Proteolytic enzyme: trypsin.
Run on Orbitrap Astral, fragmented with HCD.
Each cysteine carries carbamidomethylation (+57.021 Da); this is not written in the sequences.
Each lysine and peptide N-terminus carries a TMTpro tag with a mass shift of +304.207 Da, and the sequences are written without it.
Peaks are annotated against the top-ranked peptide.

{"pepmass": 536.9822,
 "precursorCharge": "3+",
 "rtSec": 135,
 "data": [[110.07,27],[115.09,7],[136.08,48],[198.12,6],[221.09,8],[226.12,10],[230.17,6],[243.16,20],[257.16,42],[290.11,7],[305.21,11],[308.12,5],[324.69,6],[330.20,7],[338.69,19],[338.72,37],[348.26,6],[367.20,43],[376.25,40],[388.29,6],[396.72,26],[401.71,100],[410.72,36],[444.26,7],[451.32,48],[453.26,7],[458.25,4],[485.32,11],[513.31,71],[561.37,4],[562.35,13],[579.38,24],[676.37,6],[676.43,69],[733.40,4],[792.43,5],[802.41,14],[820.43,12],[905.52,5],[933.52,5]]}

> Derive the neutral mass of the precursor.
Evaluating 3 × (m/z − 1.00728) gives 1607.925 Da.

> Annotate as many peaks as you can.
b5-H2O²⁺ at 401.71; b2 at 513.31; y3 at 676.43; y1 at 451.32; imm Y at 136.08; b4²⁺ at 367.20; b2²⁺ at 257.16; b1 at 376.25; y3²⁺ at 338.72; b5²⁺ at 410.72; imm H at 110.07; y2 at 579.38; b3²⁺ at 338.69; b5-H2O at 802.41; y2-NH3 at 562.35; b5 at 820.43; a2 at 485.32; whole tag at 305.21; int(PQ) at 226.12; int(YG) at 221.09; int(YGS-H2O) at 290.11; y3-NH3²⁺ at 330.20; a1 at 348.26; b3 at 676.37; int(PQ-CO) at 198.12; a5 at 792.43; int(YGS) at 308.12; b6-H2O²⁺ at 458.25; y2-H2O at 561.37; b4 at 733.40

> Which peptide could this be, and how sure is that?
#1 AHYGSLPQK, very strong